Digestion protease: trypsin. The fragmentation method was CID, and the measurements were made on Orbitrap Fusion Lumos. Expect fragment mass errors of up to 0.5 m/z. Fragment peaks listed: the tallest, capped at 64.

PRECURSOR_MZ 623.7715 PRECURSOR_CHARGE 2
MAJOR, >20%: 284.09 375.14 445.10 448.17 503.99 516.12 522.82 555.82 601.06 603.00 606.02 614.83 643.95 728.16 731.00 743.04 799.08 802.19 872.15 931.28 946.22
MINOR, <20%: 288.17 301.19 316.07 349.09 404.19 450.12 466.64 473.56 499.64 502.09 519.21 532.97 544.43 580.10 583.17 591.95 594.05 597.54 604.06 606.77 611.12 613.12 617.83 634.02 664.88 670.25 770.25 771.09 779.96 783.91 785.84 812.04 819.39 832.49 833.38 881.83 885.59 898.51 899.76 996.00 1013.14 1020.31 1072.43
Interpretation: WNFADYTDSK
How sure: near certain, 99%
Modified residues: none
Molecular formula: C57H75N13O19
Theoretical neutral mass: 1245.5302 Da
Precursor error: -1.4 ppm
Matched intensity: 35%
Cleavages seen: 7 of 9
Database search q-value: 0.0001
Observed mass: 1245.528 Da
Order not shown by the fragments: W1-N2, S9-K10
Matched peaks:
mz,ion
349.09,y3
450.12,y4
613.12,y5
728.16,y6
799.08,y7
946.22,y8
473.56,y8++
301.19,b2
448.17,b3
519.21,b4
634.02,b5
898.51,b7
1013.14,b8
284.09,b2-NH3
502.09,b4-NH3
996.00,b8-NH3
614.83,parent-H2O++